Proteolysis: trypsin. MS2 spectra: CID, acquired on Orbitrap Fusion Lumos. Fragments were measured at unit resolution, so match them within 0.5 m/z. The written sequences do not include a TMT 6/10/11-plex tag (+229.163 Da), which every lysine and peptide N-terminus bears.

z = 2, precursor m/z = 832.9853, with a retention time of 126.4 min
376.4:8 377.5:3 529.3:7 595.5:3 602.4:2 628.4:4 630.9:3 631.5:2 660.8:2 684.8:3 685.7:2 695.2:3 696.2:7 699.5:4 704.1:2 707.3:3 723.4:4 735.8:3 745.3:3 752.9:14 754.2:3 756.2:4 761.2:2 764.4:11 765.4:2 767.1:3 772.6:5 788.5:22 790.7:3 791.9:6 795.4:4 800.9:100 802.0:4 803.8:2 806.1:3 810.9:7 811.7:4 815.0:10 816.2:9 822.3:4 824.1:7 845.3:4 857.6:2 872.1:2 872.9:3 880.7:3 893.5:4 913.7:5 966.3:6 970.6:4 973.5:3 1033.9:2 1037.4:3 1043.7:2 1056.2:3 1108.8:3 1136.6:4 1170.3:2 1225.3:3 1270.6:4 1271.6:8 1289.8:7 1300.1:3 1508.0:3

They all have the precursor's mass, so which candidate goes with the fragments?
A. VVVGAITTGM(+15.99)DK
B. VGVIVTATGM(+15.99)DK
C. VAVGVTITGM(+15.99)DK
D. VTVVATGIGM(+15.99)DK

The answer is D, VTVVATGIGM(+15.99)DK. Count of matched b and y ions: 4 for A, 4 for B, 5 for C and 12 for D.

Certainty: 0.99
Assigned peaks:
ion	m/z
b6	800.9
y1	376.4
b11-H2O	1271.6
b3	529.3
b11	1289.8
b4	628.4
b5	699.5
y9	1136.6
b8	970.6
b6 13C	802.0
y1 13C	377.5
b7	857.6